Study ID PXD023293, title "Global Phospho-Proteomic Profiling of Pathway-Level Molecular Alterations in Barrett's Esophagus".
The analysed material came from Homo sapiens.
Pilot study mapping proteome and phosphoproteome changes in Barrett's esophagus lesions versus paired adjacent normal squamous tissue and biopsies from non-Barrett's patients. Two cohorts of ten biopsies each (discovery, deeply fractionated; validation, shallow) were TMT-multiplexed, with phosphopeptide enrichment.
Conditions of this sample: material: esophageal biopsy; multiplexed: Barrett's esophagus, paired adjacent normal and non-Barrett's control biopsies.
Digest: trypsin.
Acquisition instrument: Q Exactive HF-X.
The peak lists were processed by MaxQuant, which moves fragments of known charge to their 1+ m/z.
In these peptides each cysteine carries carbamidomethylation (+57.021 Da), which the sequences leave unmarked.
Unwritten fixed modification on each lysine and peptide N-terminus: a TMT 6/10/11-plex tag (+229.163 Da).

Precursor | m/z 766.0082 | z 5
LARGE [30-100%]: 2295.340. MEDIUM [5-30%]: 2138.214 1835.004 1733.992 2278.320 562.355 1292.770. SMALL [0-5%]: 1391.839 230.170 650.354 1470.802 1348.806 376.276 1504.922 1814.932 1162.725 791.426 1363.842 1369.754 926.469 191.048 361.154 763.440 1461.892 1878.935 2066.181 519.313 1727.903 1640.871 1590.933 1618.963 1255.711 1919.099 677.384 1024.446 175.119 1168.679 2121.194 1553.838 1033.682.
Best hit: AFAMIIDKLEEDISSSM[Oxidation]TNSTAASRPPVTLR (high)
Molecular formula: C159[13C]8H279N41[15N]2O54S2
Calculated monoisotopic mass: 3825.0058 Da
Explained intensity: 23%
Bonds covered: 13 of 30
Organism: Homo sapiens
Measured neutral mass: 3825.005 Da
Residues whose order the peaks leave open: A1-A3, I6-K8, E11-D12, S14-M17, T21-L30
Annotated peaks:
1835.004 → b12
230.170 → tag ion
650.354 → b4
1470.802 → y14
1348.806 → b8
1814.932 → y18-CH4SO
1369.754 → y13
763.440 → b5
1461.892 → b9
1878.935 → y18
519.313 → b3
1727.903 → y17-CH4SO
1640.871 → y16-CH4SO
1590.933 → b10
1255.711 → y12
175.119 → y1
1168.679 → y11
1553.838 → y15-CH4SO